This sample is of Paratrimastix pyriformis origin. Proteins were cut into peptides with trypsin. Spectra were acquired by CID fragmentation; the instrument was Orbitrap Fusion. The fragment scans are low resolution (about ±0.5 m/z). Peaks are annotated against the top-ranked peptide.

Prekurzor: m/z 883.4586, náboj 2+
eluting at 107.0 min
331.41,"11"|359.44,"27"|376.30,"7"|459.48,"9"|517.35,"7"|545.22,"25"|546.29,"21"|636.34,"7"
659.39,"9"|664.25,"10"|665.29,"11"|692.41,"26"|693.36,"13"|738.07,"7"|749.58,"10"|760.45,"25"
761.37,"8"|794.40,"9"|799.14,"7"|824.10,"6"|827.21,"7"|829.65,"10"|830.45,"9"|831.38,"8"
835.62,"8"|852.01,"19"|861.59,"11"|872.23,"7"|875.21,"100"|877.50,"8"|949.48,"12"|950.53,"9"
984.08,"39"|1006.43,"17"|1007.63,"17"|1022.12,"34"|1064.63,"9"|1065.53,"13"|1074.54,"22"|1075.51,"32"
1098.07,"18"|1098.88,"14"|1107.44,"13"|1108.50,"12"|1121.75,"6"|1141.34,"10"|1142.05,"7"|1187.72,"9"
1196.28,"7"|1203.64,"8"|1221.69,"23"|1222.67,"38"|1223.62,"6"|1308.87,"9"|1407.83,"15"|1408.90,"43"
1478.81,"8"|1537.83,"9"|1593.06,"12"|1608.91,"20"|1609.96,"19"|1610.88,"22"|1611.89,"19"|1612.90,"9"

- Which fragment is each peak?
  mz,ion
546.29,y5
659.39,y6
760.45,y7
1074.54,y10
1221.69,y11
1407.83,y12
545.22,b2
692.41,b3
877.50,b5
1006.43,b6
1107.44,b7
517.35,a2
664.25,a3
693.36,b3 isotope
761.37,y7 isotope

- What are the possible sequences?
  [TMT6plex]-EWFGQETISAVNR 0.99

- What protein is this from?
  MIC1 protein (PAPYR_3463, A0ABQ8USC5), residues 503 to 515.

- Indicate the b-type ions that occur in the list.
  b2, b3, b5, b6 and b7.

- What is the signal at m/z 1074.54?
  The peak at m/z 1074.54 comes from y10, that is, the last 10 residues (GQETISAVNR), charge 1+.

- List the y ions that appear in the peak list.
  y5, y6, y7, y10, y11 and y12.